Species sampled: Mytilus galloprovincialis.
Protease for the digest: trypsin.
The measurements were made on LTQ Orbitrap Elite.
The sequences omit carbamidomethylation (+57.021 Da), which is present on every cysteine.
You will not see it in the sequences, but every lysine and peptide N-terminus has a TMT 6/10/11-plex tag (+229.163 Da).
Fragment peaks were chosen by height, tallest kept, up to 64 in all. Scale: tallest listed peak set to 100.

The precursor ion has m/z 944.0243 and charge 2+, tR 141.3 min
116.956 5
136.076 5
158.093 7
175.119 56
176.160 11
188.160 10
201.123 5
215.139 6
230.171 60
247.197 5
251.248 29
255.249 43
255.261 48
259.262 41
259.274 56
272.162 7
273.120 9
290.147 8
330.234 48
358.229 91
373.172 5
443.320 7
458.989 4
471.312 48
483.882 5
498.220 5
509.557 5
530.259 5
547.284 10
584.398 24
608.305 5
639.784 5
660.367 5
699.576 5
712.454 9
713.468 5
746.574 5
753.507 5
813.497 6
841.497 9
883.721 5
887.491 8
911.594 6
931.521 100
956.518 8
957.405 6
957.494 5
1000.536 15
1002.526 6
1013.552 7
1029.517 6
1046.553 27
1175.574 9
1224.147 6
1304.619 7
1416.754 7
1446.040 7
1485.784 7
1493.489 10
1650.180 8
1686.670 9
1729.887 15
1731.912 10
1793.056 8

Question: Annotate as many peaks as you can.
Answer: 175.119 = y1; 290.147 = y2; 547.284 = y5; 660.367 = y6; 931.521 = y9; 1046.553 = y10; 1416.754 = y13; 358.229 = b1; 471.312 = b2; 584.398 = b3; 712.454 = b4; 841.497 = b5; 956.518 = b6; 1013.552 = b7; 158.093 = y1-NH3; 273.120 = y2-NH3; 530.259 = y5-NH3; 1029.517 = y10-NH3; 330.234 = a1; 443.320 = a2; 201.123 = int(SL); 215.139 = int(LT); 272.162 = int(GLT); 373.172 = int(GSLD); 230.171 = intact tag

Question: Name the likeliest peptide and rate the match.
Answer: QLIQEN[+0.9840]GLTLGSLDR
Certainty: 99%

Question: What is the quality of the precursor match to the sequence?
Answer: By calculation the m/z is 944.0229, which means an error of +1.5 ppm.

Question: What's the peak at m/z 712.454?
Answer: The peak at m/z 712.454 is assigned to b4, which represents the first 4 residues (QLIQ), charge 1+.

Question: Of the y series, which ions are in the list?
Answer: y1, y2, y5, y6, y9, y10 and y13.